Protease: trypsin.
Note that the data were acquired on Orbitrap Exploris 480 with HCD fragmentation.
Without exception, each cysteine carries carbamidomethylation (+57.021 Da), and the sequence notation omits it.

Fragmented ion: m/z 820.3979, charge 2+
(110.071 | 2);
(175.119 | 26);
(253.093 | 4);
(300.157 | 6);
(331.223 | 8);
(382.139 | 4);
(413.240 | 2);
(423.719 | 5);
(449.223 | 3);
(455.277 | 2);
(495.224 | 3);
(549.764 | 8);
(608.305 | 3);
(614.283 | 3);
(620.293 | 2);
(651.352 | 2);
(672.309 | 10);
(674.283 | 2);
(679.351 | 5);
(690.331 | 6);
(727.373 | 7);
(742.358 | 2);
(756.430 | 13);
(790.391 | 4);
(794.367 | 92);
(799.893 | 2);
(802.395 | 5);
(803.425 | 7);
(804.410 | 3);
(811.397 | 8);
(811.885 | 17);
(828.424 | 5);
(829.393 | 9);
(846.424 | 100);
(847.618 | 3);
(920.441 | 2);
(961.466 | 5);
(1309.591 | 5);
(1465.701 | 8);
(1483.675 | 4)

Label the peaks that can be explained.
y1 +R (175.119); y2 +R (331.223); y7 (846.424); y7(2+) (423.719); y8 +D (961.466); y9(2+) +H (549.764); y10(2+) +E (614.283); y12(2+) +IL (727.373); b3 +GEI (300.157); b4 +L (413.240); b6 +EH (679.351); b7 +D (794.367); b12 (1309.591); b13 +R (1465.701); y7-H2O (828.424); y7-NH3 (829.393); a6 (651.352); precursor-H2O(2+) (811.397); precursor-NH3(2+) (811.885); internal HD (253.093); internal EHD (382.139); internal LEHD (495.224); Imm-H (110.071)

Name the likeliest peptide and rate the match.
  GEILEHDPMASERR (0.99)

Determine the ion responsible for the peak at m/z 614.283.
It is y10(2+) at m/z 614.283: the last 10 residues (EHDPMASERR), charge 2+.

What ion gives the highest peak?
m/z 846.424: y7, the last 7 residues (PMASERR), charge 1+.

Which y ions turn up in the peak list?
y1, y2, y7, y8, y9, y10 and y12.

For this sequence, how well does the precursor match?
The m/z should be 820.3965 in theory, so the error is +1.7 ppm.